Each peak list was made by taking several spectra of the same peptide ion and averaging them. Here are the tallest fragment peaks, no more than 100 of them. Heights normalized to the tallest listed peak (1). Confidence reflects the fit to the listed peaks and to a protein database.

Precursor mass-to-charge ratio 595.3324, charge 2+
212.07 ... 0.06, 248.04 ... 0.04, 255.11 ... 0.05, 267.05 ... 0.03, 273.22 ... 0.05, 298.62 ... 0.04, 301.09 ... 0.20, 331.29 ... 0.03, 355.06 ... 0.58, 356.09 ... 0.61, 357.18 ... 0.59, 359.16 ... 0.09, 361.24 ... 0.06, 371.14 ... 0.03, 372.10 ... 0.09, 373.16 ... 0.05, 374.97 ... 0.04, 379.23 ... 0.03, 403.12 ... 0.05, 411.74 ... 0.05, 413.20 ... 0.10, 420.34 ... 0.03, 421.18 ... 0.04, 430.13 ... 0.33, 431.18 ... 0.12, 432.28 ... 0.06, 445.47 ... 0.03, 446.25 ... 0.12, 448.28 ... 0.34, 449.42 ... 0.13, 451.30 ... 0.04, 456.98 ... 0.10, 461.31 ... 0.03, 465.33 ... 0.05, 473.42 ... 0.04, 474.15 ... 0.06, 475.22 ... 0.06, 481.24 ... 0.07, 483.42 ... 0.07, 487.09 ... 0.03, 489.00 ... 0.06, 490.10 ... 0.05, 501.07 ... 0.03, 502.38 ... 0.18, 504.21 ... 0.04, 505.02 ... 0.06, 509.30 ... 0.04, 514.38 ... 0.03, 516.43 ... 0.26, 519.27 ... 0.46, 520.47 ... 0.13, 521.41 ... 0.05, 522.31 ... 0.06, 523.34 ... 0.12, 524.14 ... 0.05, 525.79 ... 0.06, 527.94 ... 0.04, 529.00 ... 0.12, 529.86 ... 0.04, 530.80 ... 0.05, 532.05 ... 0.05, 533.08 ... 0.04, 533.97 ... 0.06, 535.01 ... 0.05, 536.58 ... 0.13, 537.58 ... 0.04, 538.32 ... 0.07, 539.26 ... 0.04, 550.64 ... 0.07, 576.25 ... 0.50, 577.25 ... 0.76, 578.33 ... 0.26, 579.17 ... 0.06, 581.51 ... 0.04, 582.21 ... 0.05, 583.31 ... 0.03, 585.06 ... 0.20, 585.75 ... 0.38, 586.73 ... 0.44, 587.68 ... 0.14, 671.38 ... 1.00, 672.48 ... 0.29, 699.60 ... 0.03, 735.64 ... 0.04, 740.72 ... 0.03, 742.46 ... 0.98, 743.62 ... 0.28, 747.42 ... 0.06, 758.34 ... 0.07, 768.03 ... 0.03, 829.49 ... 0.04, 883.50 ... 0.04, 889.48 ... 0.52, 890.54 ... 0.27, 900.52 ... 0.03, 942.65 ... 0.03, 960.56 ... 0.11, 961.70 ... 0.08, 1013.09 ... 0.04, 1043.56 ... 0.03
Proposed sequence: ASAAFAPAAAITK 0.99
Formula: C54H88N14O16
Matched intensity: 44%
Matched peaks: {"b3-H2O": 212.07, "a4": 273.22, "b4": 301.09, "y3": 361.24, "b5-H2O": 430.13, "b5-H2O isotope": 431.18, "y4": 432.28, "b5": 448.28, "b5 isotope": 449.42, "y11++": 516.43, "b6": 519.27, "p-H2O++": 586.73, "y7": 671.38, "y7 isotope": 672.48, "y8": 742.46, "y8 isotope": 743.62, "b9": 758.34, "b10": 829.49, "y9": 889.48, "y9 isotope": 890.54, "y10": 960.56, "y10 isotope": 961.70, "b12": 1043.56}

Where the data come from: The sample comes from Plasmodium falciparum. Fragmentation by CID. Fragment m/z values are accurate only to about 0.5.